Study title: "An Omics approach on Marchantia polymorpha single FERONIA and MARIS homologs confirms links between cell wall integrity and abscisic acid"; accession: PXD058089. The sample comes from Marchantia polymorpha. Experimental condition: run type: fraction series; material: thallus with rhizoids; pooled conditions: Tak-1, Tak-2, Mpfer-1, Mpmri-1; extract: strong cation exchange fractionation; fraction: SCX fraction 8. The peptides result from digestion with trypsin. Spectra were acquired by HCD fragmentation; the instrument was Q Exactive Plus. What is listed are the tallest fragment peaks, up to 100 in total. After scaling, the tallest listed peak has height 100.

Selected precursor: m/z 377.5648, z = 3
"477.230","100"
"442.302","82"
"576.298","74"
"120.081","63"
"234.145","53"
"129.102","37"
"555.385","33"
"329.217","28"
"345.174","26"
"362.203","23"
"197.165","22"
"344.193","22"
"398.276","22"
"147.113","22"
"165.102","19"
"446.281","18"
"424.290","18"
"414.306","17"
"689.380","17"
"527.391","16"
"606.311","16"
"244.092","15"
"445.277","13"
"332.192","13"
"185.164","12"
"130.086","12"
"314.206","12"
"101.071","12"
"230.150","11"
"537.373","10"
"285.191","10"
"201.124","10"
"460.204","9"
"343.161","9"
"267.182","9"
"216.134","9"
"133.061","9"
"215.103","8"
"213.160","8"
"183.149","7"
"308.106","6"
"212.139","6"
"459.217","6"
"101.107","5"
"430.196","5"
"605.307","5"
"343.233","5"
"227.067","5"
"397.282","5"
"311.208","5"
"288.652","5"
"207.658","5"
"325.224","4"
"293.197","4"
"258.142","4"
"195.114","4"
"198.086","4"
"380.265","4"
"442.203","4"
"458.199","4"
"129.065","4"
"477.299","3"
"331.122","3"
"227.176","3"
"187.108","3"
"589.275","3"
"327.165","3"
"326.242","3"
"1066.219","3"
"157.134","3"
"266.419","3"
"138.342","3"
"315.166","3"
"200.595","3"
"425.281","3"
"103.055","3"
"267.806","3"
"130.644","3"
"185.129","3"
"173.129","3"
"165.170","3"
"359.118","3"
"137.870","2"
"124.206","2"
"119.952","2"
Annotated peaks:
| m/z | ion |
|---|---|
| 101.071 | Imm-Q |
| 101.107 | a1 |
| 129.102 | y1-H2O |
| 130.086 | y1-NH3 |
| 147.113 | y1 |
| 173.129 | TV-CO internal |
| 185.164 | VI-CO internal |
| 187.108 | VD-CO internal |
| 201.124 | TV internal |
| 212.139 | b2-H2O |
| 213.160 | VI internal |
| 215.103 | VD internal |
| 216.134 | y2-H2O |
| 227.176 | IL internal |
| 230.150 | b2 |
| 234.145 | y2 |
| 244.092 | DQ internal |
| 288.652 | y5 2+ |
| 311.208 | b3-H2O |
| 314.206 | TVI internal |
| 326.242 | VIL internal |
| 329.217 | b3 |
| 331.122 | DQS internal |
| 343.161 | VDQ internal |
| 344.193 | y3-H2O |
| 345.174 | y3-NH3 |
| 362.203 | y3 |
| 414.306 | a4 |
| 424.290 | b4-H2O |
| 430.196 | VDQS internal |
| 442.302 | b4 |
| 459.217 | y4-H2O |
| 460.204 | y4-NH3 |
| 477.230 | y4 |
| 527.391 | a5 |
| 537.373 | b5-H2O |
| 555.385 | b5 |
| 576.298 | y5 |
| 689.380 | y6 |
Sequence: KTVILVDQSK
Reliability: very high
Molecular formula: C50H91N13O16
Precursor mass error: +1.7 ppm
Taxon: Marchantia polymorpha
Precursor neutral mass: 1129.673 Da